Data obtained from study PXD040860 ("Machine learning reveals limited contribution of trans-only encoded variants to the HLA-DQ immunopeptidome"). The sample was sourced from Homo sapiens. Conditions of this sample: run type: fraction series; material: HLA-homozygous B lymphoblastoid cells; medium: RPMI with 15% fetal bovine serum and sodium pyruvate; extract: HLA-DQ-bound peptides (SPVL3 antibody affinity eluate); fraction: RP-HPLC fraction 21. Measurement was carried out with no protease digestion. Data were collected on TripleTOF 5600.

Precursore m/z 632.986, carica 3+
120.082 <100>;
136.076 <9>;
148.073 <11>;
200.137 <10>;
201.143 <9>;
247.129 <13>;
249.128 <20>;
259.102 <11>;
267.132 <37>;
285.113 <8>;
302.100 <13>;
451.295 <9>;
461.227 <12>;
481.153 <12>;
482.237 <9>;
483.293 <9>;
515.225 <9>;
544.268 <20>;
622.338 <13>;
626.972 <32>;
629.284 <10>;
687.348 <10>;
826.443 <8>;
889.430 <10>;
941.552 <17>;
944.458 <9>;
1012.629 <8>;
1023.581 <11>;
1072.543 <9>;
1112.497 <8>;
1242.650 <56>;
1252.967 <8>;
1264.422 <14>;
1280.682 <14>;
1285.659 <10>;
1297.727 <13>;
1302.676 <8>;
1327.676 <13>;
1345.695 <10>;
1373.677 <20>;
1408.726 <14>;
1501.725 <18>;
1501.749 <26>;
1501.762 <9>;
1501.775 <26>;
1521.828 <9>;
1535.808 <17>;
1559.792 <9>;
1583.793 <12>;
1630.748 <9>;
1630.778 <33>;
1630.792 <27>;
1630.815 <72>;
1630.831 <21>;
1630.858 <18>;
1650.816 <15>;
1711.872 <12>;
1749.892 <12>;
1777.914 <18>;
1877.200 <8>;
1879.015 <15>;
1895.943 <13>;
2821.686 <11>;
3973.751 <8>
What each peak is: 120.082 (imm(F)), 1242.650 (b11), 267.132 (y2), 626.972 (prec-H2O(3+)), 1630.792 (b14), 1501.749 (b13), 249.128 (y2-H2O), 1373.677 (b12), 941.552 (b8), 302.100 (int(ADD)), 889.430 (b15(2+)), 1345.695 (a12), 687.348 (b12(2+))
Match: APKKQIQFADDMQEFT
Confidence: good
Backbone bonds with an ion: 6 of 15 | Taxon: Homo sapiens | Measured neutral mass: 1895.936 Da | Residues whose order the peaks leave open: A1-F8, A9-D11